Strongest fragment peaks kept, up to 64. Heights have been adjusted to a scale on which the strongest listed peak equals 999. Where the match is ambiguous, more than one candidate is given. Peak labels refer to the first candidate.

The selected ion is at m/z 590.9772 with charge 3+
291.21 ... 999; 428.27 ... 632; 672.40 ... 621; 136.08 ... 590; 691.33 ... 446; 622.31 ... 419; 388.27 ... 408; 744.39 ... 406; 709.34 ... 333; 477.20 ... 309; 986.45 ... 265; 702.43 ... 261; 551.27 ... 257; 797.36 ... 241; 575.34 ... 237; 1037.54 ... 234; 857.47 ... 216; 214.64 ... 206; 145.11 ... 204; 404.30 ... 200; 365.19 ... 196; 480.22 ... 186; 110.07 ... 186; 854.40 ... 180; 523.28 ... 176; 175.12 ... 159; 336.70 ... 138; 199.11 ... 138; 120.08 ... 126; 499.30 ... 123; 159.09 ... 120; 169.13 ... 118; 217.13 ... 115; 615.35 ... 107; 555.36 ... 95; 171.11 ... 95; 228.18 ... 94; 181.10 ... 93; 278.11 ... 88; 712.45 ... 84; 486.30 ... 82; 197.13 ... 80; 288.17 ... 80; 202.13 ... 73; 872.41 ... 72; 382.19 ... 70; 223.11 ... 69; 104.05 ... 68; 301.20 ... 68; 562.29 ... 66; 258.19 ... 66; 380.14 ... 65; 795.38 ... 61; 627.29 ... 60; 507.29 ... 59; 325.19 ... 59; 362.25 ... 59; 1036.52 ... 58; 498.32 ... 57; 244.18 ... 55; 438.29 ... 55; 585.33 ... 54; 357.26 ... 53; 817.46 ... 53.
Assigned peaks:
y1 291.21
y2 428.27
y2(2+) 214.64
y3 575.34
y3(2+) 288.17
y4 672.40
y4(2+) 336.70
b1 202.13
b2 365.19
b3 551.27
b4 622.31
b5 709.34
b6 872.41
b7 986.45
b5-H2O 691.33
b6-H2O 854.40
a3 523.28
int YN 278.11
int NIP 325.19
int PFH 382.19
immonium H 110.07
immonium F 120.08
immonium Y 136.08
immonium W 159.09
whole tag 145.11
Rank 1: (+144.10)-GYWASYNIPFHK(+144.10) (confident)
PTMs: an iTRAQ 4-plex tag on the N-terminus and an iTRAQ 4-plex tag on K12; Calculated mass: 1769.9133 Da; Precursor mass error: -2.0 ppm; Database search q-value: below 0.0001; Source protein: Phospholipase B-like 1 (Plbd1, Q8VCI0); Position in protein: 397-408; Species: Mus musculus; Observed mass: 1769.910 Da; Order not fixed by the main ion series: none

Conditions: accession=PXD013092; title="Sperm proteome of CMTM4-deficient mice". Source species: Mus musculus. Sample conditions: material: sperm; itraq mix: Cmtm4 knockout and wild type. Proteolytic enzyme: trypsin. Spectra from Q Exactive.